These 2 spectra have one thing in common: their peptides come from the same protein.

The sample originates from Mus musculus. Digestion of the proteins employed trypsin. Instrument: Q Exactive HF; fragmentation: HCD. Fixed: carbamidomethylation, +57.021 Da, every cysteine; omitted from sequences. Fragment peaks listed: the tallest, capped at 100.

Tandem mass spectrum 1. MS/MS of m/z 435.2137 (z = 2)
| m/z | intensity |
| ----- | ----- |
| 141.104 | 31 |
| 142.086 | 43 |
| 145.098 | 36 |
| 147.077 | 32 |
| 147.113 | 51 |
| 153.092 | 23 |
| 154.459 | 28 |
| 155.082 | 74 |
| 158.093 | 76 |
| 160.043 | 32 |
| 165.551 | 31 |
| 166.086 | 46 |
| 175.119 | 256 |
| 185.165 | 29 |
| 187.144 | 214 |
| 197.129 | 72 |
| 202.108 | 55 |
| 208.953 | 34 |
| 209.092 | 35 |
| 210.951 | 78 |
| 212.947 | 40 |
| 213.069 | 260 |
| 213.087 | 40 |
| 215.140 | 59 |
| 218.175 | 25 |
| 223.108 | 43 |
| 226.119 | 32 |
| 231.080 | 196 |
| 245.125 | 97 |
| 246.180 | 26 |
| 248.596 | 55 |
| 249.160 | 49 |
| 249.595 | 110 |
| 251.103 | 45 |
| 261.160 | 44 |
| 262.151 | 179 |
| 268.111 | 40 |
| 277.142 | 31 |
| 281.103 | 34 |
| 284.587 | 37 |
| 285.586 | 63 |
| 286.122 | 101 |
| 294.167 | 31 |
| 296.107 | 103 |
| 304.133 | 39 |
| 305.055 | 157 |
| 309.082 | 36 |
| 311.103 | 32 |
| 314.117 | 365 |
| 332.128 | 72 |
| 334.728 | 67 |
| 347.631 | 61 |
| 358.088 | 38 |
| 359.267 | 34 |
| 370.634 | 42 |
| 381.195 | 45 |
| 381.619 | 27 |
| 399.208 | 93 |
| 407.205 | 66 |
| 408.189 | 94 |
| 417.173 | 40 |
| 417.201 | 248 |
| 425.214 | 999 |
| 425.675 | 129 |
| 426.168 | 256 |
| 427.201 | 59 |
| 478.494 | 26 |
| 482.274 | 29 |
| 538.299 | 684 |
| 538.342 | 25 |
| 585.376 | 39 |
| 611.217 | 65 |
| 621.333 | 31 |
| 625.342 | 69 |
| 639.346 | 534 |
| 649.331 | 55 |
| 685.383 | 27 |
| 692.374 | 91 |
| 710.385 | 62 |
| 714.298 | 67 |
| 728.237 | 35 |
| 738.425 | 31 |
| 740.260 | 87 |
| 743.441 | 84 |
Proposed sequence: (+27.99)-MATLYSR (fairly confident)
Assigned peaks:
425.21	y(3)
538.30	y(4)
639.35	y(5)
314.12	b(3)-H2O
213.07	b(2)-H2O
175.12	y(1)
187.14	internal TL-CO
231.08	b(2)
262.15	y(2)
245.13	y(2)-NH3
408.19	y(3)-NH3
692.37	y(6)-H2O
158.09	y(1)-NH3
197.13	internal TL-H2O
332.13	b(3)
407.21	y(3)-H2O
710.39	y(6)
427.20	b(4)-H2O
215.14	internal TL
251.10	internal YS
223.11	internal YS-CO
304.13	a(3)
160.04	b(1)
621.33	y(5)-H2O

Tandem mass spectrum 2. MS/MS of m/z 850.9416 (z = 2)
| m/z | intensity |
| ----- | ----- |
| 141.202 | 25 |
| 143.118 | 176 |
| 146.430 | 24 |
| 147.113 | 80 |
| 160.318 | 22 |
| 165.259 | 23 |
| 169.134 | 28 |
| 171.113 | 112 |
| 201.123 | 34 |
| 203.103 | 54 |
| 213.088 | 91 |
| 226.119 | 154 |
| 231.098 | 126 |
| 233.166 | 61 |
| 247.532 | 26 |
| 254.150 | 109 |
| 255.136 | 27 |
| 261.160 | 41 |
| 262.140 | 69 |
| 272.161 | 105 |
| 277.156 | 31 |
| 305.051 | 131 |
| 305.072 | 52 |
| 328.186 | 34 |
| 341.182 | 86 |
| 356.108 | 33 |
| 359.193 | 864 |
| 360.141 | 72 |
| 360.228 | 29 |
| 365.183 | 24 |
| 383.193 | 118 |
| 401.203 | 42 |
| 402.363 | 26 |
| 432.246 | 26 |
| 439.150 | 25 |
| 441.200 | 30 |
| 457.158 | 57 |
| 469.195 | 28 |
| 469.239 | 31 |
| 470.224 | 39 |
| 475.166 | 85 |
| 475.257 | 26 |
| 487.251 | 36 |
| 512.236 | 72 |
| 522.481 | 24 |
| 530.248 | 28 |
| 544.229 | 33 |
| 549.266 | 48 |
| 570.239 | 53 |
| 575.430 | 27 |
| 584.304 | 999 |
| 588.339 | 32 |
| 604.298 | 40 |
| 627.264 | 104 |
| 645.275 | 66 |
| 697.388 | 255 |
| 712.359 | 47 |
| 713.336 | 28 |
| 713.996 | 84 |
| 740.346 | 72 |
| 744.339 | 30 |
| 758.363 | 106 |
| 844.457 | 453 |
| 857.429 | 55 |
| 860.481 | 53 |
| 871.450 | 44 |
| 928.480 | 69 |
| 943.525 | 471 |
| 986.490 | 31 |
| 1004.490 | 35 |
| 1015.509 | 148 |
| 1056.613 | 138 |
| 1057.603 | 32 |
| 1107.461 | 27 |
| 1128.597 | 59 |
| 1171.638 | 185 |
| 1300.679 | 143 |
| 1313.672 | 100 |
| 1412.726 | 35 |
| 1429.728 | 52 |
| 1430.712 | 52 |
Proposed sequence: GLTEEDIVFLPQPDK (confident)
Assigned peaks:
584.30	y(5)
359.19	y(3)
943.53	y(8)
844.46	y(7)
697.39	y(6)
1171.64	y(10)
143.12	a(2)
226.12	internal PQ
1300.68	y(11)
1056.61	y(9)
231.10	internal TE
383.19	b(4)-H2O
171.11	b(2)
254.15	b(3)-H2O
758.36	b(7)
272.16	b(3)
627.26	b(6)-H2O
213.09	internal PD
341.18	y(3)-H2O
475.17	internal TEED
147.11	y(1)
360.14	internal TEE
512.24	b(5)-H2O
740.35	b(7)-H2O
262.14	y(2)
645.28	b(6)
233.17	internal FL-CO
857.43	b(8)
203.10	internal TE-CO
1429.73	y(12)
401.20	b(4)
261.16	internal FL
470.22	y(4)-NH3
487.25	y(4)
1004.49	b(9)
328.19	internal DIV
469.24	y(4)-H2O
986.49	b(9)-H2O
360.23	internal IVF
530.25	b(5)
475.26	internal DIVF

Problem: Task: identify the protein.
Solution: Prostaglandin-H2 D-isomerase (Ptgds, O09114).

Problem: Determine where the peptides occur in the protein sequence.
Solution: MATLYSR (145-151), GLTEEDIVFLPQPDK (171-185).

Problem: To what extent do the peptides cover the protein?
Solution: Covered residues: 22/189 (12%).